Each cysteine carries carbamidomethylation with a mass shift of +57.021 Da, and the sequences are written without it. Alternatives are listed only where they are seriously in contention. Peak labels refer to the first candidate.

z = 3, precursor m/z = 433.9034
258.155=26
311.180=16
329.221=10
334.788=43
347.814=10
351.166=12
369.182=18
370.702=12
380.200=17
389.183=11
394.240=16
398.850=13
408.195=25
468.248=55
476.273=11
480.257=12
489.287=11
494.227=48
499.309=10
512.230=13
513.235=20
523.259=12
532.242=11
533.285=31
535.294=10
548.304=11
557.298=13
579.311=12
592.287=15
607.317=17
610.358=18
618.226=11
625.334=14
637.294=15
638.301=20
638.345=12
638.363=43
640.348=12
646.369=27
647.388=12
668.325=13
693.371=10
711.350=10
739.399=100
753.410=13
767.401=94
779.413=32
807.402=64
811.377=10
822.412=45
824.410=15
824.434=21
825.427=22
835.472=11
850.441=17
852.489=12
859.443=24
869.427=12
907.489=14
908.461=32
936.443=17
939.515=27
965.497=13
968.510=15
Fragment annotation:
* 476.273 = y4
* 533.285 = y5 +G
* 646.369 = y6 +L
* 824.434 = b7
* 329.221 = y3-H2O
* 548.304 = y10-H2O++
* 807.402 = b7-NH3
* 936.443 = b8-NH3
* 468.248 = b8-H2O++
* 258.155 = a2
Top hit: WVRPDLGELSK
Assignment confidence: speculative
Measured neutral mass: 1298.688 Da

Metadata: Conditions of this sample: organism: Macaca fascicularis; material: sperm. Digestion: trypsin. Data acquired on timsTOF Pro.